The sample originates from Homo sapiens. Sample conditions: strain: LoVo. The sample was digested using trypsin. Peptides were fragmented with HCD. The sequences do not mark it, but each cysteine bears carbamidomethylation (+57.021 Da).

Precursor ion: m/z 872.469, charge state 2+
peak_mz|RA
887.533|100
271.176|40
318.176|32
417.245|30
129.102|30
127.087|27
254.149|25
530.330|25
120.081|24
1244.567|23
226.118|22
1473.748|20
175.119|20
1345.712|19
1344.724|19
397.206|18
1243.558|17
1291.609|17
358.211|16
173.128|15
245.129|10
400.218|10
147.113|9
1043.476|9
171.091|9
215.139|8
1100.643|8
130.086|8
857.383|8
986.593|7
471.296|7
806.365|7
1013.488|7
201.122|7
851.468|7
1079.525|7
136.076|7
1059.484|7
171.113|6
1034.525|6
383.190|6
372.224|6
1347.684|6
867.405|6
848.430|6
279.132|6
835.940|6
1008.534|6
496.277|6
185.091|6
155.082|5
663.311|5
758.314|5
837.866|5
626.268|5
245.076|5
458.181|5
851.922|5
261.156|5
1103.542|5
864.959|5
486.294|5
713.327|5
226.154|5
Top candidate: (+43.01)-VKEDENVPFLLVGNK - 99%
Molecular formula: C78H126N20O25; Intensity explained: 54%; Bond coverage: 10 of 14; From protein: Ras-related protein Ral-A (RALA, P11233); Position in protein: 114-128; Species: Homo sapiens; Neutral mass: 1742.923 Da
Peak assignments: 147.113 y1, 261.156 y2, 318.176 y3, 417.245 y4, 530.330 y5, 887.533 y8, 986.593 y9, 1100.643 y10, 1344.724 y12, 1473.748 y13, 271.176 b2, 400.218 b3, 129.102 y1-H2O, 130.086 y1-NH3, 254.149 b2-NH3, 383.190 b3-NH3, 372.224 a3, 245.076 internal ED, 245.129 internal PF, 358.211 internal PFL, 471.296 internal PFLL, 120.081 Imm-F